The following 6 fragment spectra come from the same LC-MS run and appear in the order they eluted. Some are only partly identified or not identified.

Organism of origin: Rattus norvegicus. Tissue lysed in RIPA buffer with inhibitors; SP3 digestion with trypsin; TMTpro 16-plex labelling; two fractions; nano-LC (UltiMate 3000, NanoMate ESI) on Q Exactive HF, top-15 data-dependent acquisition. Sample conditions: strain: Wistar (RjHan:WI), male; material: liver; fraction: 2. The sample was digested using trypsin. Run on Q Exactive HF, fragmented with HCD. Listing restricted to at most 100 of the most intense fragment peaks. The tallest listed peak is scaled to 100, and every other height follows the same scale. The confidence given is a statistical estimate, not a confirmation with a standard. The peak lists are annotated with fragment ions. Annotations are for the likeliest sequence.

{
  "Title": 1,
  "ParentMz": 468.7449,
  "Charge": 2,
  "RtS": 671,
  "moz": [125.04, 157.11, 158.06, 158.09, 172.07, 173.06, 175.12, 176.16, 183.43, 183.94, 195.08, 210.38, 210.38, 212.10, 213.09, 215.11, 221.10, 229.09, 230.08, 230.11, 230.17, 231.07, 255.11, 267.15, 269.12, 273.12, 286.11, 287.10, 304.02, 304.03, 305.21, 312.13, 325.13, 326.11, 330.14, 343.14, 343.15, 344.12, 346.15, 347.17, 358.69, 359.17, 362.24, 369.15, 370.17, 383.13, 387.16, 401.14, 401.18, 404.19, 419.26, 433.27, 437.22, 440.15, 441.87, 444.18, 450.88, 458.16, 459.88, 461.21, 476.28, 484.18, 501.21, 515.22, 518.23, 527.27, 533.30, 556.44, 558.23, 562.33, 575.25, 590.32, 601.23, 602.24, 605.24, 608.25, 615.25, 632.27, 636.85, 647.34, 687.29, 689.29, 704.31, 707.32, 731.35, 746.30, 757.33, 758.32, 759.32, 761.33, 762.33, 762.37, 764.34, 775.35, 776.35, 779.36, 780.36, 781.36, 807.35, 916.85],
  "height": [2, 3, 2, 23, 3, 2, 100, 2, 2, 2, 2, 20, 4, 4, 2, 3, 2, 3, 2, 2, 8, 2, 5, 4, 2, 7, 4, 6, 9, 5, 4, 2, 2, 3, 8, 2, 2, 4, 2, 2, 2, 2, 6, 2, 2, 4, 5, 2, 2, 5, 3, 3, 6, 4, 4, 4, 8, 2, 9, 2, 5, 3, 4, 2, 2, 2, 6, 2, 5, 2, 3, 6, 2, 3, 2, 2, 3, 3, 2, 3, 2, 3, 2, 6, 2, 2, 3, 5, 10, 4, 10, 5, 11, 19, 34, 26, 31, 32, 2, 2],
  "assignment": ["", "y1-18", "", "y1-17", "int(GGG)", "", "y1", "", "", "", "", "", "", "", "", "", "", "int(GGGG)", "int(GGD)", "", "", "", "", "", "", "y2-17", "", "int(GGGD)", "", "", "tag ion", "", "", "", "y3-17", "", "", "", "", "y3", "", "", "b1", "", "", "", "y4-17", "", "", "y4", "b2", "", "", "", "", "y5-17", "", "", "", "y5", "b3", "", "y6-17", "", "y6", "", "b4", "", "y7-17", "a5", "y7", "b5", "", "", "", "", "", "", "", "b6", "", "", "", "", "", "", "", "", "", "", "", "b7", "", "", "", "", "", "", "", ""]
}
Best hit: [TMTpro]-GGGGGGDR
Estimated confidence: high, 99%

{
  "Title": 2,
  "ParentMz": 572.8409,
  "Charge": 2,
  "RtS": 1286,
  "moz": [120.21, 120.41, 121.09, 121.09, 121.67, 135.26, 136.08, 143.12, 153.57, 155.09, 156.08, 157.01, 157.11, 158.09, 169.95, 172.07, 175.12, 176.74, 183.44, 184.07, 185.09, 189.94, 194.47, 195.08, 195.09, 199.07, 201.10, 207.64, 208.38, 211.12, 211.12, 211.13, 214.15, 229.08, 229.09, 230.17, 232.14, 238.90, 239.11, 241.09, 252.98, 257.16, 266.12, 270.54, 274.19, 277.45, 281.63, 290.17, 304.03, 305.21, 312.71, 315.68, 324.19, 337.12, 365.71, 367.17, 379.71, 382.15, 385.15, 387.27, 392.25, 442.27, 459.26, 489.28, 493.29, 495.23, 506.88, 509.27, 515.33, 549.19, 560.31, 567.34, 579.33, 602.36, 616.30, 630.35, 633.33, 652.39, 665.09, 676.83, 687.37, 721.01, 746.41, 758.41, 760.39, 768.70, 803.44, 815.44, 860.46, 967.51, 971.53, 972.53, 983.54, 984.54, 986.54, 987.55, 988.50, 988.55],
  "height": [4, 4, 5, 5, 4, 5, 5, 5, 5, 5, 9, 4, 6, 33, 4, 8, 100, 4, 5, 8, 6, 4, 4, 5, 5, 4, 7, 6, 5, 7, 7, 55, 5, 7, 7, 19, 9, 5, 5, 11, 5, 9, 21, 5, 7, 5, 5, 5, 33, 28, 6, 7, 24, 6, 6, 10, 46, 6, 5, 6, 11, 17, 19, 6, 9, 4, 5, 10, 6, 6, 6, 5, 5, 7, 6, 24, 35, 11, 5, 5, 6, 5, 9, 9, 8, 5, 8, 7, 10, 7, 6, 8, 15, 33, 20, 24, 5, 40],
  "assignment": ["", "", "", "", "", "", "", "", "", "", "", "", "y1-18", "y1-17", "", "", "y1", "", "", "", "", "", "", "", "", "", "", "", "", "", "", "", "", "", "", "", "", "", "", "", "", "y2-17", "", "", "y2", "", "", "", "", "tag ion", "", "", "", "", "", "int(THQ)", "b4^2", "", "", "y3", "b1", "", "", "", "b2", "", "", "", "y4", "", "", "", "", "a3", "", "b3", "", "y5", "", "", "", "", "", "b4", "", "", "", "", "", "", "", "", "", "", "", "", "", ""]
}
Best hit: [TMTpro]-STHQLVR
Estimated confidence: high, 99%

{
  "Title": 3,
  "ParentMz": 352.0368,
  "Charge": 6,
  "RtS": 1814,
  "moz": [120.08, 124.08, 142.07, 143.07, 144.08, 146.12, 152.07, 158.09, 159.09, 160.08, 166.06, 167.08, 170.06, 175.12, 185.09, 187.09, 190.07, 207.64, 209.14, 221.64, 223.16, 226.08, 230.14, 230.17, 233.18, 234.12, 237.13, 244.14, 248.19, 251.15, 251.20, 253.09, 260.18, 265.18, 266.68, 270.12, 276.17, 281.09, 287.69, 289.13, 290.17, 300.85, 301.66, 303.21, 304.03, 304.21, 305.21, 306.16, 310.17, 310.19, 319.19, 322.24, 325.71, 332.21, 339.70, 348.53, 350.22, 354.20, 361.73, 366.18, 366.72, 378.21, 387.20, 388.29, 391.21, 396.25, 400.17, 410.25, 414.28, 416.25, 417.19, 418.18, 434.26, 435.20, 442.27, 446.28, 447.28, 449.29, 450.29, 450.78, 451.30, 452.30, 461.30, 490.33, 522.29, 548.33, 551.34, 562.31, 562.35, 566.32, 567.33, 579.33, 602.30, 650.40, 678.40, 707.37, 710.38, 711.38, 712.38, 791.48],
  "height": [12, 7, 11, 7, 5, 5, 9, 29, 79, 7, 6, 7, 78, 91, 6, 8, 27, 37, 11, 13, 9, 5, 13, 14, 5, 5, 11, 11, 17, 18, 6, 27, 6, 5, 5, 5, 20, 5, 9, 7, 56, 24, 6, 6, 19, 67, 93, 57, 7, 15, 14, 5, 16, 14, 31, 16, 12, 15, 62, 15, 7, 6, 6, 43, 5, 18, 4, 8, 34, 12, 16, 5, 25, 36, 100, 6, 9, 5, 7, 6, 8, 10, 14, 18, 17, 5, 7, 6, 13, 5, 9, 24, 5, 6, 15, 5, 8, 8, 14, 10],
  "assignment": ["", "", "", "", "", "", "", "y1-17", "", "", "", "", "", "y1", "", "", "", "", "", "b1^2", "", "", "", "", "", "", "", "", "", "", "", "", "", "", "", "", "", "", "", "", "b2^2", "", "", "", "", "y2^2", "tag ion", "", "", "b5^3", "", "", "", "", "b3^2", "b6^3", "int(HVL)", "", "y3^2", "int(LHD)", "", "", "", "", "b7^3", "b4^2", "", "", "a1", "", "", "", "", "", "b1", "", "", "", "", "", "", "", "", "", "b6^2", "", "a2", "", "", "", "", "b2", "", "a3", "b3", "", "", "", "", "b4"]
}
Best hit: [TMTpro]-HHVLHDQNVDK[TMTpro]R picked at isotope +1
Estimated confidence: high, 99%

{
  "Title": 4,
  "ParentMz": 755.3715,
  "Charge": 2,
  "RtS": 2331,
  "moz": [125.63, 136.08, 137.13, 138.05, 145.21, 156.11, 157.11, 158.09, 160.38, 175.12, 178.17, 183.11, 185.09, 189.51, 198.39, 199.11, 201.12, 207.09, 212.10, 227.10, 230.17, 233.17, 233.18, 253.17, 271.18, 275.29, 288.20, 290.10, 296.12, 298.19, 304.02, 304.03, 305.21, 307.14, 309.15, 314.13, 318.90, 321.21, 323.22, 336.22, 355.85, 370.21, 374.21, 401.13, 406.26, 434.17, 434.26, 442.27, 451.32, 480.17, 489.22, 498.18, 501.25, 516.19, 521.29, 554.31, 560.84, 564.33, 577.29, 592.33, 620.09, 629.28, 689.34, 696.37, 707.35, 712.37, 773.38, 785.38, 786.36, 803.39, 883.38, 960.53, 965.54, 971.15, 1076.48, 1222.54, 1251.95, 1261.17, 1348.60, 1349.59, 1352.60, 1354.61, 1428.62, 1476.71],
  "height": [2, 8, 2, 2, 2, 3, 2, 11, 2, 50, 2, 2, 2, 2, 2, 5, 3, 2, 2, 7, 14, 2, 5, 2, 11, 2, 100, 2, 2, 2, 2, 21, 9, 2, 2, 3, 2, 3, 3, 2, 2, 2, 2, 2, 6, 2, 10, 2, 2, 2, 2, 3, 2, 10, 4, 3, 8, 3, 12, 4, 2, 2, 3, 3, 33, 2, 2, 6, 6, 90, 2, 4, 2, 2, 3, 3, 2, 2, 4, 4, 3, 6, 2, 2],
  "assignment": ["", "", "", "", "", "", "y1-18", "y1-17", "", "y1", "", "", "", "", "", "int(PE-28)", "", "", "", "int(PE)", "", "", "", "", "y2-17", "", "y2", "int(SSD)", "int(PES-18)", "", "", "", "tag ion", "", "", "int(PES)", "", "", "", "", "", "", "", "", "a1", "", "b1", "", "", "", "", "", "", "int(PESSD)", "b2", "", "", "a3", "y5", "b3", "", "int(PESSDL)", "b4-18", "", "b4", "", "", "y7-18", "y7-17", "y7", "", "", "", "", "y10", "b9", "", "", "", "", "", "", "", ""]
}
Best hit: [TMTpro]-ESADPESSDLR
Estimated confidence: high, 99%

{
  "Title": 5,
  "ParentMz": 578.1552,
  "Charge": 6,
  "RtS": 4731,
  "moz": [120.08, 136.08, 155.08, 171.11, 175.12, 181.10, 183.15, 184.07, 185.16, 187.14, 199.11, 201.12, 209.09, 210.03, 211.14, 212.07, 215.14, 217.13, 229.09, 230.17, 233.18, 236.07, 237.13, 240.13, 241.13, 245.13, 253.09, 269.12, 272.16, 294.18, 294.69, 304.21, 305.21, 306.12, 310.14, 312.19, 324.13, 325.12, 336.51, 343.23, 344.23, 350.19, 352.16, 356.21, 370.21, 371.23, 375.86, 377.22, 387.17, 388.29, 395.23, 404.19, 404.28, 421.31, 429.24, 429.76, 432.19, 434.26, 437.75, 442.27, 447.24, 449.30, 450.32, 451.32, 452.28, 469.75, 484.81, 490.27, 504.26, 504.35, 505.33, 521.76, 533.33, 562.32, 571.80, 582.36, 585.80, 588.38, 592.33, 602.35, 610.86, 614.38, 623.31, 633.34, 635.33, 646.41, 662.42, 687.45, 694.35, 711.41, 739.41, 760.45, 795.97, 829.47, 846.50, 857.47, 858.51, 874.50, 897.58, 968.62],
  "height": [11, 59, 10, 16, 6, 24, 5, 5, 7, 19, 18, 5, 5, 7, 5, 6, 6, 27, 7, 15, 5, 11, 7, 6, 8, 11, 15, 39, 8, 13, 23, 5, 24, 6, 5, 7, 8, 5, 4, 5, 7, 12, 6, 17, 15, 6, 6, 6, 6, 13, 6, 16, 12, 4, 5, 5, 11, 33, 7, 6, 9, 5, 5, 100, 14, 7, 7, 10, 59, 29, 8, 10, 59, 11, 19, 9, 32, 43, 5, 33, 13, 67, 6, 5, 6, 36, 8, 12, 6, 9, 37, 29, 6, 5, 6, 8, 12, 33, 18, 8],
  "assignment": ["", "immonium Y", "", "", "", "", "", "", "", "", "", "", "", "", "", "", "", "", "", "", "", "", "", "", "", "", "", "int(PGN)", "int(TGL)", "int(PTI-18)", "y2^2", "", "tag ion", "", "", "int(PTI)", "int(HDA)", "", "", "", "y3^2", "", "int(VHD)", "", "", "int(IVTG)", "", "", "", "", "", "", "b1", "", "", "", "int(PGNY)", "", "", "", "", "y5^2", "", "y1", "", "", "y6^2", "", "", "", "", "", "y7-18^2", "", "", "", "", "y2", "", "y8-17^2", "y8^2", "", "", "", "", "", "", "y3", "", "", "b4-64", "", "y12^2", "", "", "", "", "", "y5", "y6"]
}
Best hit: [TMTpro]-VM[Oxidation]DHPGNYVEPTIVTGLVHDAPIVHK[TMTpro] picked at isotope +1
Estimated confidence: low, 55%

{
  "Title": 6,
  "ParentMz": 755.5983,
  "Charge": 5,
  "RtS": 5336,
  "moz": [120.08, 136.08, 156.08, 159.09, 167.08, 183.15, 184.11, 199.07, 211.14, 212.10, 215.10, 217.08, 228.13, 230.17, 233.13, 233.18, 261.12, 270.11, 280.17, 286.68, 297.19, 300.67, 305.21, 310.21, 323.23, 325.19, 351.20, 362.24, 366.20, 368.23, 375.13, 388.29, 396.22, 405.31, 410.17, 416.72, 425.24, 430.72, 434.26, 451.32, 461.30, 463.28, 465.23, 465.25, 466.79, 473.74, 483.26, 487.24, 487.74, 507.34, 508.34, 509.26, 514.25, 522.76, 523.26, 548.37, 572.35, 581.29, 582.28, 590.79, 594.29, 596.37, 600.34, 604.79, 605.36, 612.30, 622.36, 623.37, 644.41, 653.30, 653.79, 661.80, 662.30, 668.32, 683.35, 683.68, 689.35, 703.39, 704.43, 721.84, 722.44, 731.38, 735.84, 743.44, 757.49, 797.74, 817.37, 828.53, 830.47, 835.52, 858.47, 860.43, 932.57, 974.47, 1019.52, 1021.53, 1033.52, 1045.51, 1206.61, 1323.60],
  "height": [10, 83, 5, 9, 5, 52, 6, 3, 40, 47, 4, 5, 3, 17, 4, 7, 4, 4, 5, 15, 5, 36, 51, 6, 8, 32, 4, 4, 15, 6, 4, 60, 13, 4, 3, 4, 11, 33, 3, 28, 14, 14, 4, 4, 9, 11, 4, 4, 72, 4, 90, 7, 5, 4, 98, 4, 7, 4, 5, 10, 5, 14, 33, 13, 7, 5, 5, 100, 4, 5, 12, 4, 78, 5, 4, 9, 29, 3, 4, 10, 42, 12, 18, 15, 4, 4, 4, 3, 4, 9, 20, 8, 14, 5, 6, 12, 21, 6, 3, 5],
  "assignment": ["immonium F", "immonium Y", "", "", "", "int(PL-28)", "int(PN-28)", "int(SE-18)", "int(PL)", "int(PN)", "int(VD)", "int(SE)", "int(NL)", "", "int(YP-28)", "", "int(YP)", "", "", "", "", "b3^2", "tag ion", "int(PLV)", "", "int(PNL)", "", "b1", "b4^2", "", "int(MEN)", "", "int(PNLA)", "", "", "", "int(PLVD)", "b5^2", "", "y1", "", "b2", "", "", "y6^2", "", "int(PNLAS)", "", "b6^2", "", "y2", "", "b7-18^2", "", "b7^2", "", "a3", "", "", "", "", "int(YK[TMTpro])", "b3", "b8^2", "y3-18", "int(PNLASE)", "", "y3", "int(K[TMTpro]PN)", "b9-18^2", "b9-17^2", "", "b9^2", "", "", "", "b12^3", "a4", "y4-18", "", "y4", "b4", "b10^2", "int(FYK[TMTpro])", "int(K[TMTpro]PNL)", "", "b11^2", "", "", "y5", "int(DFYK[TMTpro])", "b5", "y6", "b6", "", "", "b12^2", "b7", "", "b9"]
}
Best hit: [TMTpro]-GTHMENAYDFYK[TMTpro]PNLASEYPLVDGK[TMTpro] picked at isotope +2
Estimated confidence: high, 98%